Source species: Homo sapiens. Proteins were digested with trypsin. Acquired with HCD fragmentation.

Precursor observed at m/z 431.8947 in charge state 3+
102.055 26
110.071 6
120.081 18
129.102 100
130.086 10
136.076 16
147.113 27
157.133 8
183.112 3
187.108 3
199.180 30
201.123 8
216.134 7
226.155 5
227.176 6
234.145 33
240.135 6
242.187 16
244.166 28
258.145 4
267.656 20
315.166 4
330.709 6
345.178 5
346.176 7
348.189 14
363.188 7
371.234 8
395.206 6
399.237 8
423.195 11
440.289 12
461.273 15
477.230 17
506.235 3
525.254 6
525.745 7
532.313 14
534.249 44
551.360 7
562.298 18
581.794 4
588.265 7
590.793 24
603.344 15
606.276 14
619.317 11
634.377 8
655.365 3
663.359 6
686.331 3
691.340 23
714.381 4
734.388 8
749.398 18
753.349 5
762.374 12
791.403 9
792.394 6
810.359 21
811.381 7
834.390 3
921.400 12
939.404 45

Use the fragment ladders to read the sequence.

Precursor (3+) at m/z 431.8947: neutral mass 1292.662 Da.

From a start of water plus a proton (19.018), the y ions read from the C-terminal end:
y1 147.113: +128.095 = K
y2 234.145: +87.032 = S
y3 363.188: +129.043 = E
y4 477.230: +114.042 = N
y5 606.276: +129.046 = E
y6 753.349: +147.073 = F
y7 810.359: +57.010 = G
y8 939.404: +129.045 = E
Remaining mass between the last y ion and MH+: 354.27 = a gap (residues unknown)

Sequence with mass gaps: [354.27]EGFENESK.

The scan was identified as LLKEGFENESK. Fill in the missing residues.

354.27 = LLK (calculated 354.263)
The peptide's calculated mass is 1292.661 Da.

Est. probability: 99%
Identified fragments: 102.055 (Imm-E), 120.081 (Imm-F), 129.102 (y(1)-H2O), 130.086 (y(1)-NH3), 147.113 (y(1)), 199.180 (a(2)), 216.134 (y(2)-H2O), 227.176 (b(2)), 234.145 (y(2)), 315.166 (int KEG), 345.178 (y(3)-H2O), 363.188 (y(3)), 477.230 (y(4)), 525.254 (y(9)-H2O++), 525.745 (y(9)-NH3++), 534.249 (y(9)++), 581.794 (y(10)-H2O++), 588.265 (y(5)-H2O), 590.793 (y(10)++), 606.276 (y(5)), 753.349 (y(6)), 810.359 (y(7)), 921.400 (y(8)-H2O), 939.404 (y(8))